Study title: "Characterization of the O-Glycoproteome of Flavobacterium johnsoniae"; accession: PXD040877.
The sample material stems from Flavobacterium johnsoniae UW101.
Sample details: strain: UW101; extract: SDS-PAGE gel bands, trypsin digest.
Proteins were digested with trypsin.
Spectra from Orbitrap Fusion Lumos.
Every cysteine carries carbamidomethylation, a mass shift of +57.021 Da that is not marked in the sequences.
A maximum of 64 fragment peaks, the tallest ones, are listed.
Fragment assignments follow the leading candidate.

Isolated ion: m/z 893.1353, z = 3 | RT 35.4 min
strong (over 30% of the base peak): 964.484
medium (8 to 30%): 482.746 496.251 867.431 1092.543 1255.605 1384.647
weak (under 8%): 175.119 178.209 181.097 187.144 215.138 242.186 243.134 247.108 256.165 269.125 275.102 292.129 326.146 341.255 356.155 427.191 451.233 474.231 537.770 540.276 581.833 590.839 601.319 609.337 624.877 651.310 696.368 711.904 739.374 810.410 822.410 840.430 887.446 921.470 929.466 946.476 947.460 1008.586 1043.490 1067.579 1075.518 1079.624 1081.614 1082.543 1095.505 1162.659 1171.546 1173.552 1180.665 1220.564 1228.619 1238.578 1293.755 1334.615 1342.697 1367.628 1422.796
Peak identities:
- y1, 175.119
- y4, 496.251
- y5, 609.337
- y6, 696.368
- y7, 810.410
- y8, 867.431
- y9, 964.484
- y9++, 482.746
- y10, 1092.543
- y11, 1255.605
- y12, 1384.647
- b2, 242.186
- b3, 341.255
- b10, 1008.586
- b11, 1079.624
- b12, 1180.665
- b12++, 590.839
- b13, 1293.755
- b14, 1422.796
- b14++, 711.904
- y9-H2O, 946.476
- y9-NH3, 947.460
- y9-NH3++, 474.231
- y10-NH3, 1075.518
- y10-H2O++, 537.770
- y11-NH3, 1238.578
- y12-NH3, 1367.628
- b12-H2O, 1162.659
- b12-H2O++, 581.833
- TL-CO internal, 187.144
- TL internal, 215.138
- IE internal, 243.134
- PGN internal, 269.125
- YQ internal, 292.129
- PNN internal, 326.146
- PGNS internal, 356.155
- PNNT internal, 427.191
- PNNTL internal, 540.276
Proposed peptides:
1) IKVPNNTLGAATIEYQPGNSIGTYR: almost certain, 99%
Modifications: none
Precursor mass error: -1.1 ppm
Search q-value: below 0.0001
Source protein: YD repeat protein (Fjoh_0606, A5FMC0)
Location: 3051-3075
Species: Flavobacterium johnsoniae
Order taken from the database: I1-K2, P4-A10, G22-Y24